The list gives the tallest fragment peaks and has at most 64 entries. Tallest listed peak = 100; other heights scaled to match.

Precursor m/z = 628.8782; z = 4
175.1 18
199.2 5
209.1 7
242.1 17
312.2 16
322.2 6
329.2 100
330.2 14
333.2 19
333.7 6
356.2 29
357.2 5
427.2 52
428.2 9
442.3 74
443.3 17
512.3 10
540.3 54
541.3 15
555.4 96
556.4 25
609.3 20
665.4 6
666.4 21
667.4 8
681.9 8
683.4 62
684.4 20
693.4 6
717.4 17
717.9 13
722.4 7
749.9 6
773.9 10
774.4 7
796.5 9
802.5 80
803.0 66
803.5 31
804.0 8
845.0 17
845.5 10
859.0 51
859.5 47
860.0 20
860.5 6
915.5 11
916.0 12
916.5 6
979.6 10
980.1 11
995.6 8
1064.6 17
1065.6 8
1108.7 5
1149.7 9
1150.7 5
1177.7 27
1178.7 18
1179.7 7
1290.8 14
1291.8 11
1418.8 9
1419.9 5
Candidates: unknown
Measured neutral mass: 2511.484 Da

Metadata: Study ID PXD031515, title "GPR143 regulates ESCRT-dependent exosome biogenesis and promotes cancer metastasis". Source species: Homo sapiens. The instrument was Q Exactive. Fragments were measured at unit resolution, so match them within 0.5 m/z.